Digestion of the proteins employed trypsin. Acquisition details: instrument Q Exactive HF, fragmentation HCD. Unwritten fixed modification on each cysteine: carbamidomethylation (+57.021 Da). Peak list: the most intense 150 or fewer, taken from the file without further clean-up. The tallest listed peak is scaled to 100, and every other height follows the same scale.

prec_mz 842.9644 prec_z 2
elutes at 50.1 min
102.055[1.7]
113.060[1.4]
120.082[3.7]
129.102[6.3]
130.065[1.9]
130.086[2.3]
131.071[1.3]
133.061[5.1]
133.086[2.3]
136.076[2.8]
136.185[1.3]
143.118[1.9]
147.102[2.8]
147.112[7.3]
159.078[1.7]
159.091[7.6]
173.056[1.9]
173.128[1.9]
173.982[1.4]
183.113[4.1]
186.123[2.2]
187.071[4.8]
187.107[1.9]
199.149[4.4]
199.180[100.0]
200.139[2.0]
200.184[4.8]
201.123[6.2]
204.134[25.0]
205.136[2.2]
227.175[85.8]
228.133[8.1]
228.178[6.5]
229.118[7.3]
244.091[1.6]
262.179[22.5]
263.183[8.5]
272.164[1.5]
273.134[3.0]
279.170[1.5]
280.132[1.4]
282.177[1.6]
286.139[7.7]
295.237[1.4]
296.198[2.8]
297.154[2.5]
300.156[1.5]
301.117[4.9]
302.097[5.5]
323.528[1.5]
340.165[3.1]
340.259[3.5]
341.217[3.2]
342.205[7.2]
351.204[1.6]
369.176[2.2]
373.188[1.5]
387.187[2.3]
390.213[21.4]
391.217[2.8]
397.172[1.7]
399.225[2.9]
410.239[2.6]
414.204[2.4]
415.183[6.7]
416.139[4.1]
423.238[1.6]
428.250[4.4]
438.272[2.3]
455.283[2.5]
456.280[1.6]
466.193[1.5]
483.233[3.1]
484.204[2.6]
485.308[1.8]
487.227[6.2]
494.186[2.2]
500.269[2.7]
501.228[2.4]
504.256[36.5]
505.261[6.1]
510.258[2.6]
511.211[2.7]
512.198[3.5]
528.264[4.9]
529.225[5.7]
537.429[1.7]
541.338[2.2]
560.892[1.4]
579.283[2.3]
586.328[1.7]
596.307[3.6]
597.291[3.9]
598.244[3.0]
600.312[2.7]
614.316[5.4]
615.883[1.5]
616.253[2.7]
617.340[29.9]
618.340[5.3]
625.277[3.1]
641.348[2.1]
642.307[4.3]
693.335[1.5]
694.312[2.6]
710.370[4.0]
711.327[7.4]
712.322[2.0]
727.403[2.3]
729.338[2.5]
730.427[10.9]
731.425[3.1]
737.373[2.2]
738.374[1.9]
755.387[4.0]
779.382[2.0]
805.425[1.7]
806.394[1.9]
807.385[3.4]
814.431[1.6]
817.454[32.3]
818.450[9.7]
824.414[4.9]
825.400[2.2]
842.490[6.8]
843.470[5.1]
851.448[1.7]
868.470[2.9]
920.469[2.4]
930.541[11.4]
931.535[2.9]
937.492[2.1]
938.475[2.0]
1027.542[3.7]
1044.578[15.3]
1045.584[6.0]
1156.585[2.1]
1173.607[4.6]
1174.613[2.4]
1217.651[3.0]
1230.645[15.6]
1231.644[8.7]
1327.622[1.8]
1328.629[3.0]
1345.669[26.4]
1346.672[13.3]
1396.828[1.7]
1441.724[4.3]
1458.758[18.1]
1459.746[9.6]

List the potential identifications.
ILLDGENLSIINWGK
Estimated confidence: very strong, 99%
Not ruled out: none

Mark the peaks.
y1 147.112, y2 204.134, y3 390.213, y4 504.256, y5 617.340, y6 730.427, y7 817.454, y8 930.541, y9 1044.578, y11 1230.645, y12 1345.669, y13 1458.758, b2 227.175, b3 340.259, b4 455.283, b6 641.348, b7 755.387, b8 868.470, y1-H2O 129.102, y1-NH3 130.086, y2-H2O 186.123, y2-NH3 187.107, y3-NH3 373.188, y4-NH3 487.227, y5-NH3 600.312, y10-NH3 1156.585, y13-NH3 1441.724, b7-H2O 737.373, b8-NH3 851.448, b9-H2O 937.492, b9-NH3 938.475, a2 199.180, int DG 173.056, int LS-CO 173.128, int LS-H2O 183.113, int GE 187.071, int NL-CO 200.139, int LS 201.123, int NL 228.133, int LD 229.118, int EN 244.091, int LDG 286.139, int DGE 302.097, int IIN 341.217, int LLDG 399.225, int LDGE 415.183, int DGEN 416.139, int NLSI 428.250, E immonium 102.055, W immonium 159.091, a2 isotope 200.184, y2 isotope 205.136, b2 isotope 228.178, y3 isotope 391.217, y4 isotope 505.261, y5 isotope 618.340, y6 isotope 731.425, b7-H2O isotope 738.374, y7 isotope 818.450, y9 isotope 1045.584, y11 isotope 1231.644, y12 isotope 1346.672

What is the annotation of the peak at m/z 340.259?
At m/z 340.259 the ion is b3, which denotes the first 3 residues (ILL), charge 1+.